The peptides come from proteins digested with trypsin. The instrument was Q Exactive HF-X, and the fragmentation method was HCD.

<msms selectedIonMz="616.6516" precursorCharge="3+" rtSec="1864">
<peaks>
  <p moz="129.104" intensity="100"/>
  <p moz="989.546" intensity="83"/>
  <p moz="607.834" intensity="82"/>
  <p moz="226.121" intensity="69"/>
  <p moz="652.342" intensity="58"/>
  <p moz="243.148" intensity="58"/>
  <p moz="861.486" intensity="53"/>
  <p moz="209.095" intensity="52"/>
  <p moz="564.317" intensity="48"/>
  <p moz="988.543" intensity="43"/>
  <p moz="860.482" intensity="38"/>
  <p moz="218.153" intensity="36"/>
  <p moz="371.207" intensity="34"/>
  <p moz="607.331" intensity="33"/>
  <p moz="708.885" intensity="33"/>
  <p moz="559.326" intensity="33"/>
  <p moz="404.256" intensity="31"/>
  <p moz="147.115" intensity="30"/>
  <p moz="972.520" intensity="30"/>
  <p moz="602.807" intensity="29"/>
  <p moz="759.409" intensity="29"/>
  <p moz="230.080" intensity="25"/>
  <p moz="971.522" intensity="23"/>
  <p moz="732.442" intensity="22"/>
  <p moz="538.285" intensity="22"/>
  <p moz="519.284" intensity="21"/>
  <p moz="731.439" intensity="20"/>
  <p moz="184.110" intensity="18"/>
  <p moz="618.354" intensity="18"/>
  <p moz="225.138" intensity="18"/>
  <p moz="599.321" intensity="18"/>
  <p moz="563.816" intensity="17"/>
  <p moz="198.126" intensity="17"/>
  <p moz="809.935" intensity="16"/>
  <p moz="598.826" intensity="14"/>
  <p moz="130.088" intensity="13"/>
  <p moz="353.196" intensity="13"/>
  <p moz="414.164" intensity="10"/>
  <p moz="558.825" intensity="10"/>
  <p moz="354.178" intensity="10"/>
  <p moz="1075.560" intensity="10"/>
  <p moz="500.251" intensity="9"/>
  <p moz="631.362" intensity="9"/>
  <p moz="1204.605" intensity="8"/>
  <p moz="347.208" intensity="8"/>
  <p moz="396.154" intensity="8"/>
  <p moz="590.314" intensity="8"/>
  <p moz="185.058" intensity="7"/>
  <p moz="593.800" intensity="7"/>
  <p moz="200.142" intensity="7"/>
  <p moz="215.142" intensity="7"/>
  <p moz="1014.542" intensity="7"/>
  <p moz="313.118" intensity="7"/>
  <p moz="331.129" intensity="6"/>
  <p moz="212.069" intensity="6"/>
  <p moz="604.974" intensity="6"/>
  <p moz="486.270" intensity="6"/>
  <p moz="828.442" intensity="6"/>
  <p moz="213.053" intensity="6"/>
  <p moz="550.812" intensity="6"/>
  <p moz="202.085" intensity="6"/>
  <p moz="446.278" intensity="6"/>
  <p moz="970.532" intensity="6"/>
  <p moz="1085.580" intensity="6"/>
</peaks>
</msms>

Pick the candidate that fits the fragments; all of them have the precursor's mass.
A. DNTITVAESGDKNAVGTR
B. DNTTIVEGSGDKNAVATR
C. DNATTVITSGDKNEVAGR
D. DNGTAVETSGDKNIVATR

B

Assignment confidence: firm, 99%
Interpreted peaks:
  202.085 a(2)
  212.069 b(2)-H2O
  213.053 b(2)-NH3
  230.080 b(2)
  313.118 b(3)-H2O
  331.129 b(3)
  347.208 y(3)
  414.164 b(4)-H2O
  446.278 y(4)
  538.285 y(11)++
  593.800 y(12)-H2O++
  602.807 y(12)++
  631.362 y(6)
  652.342 y(13)++
  708.885 y(14)++
  759.409 y(15)++
  809.935 y(16)++
  1075.560 y(11)
  1204.605 y(12)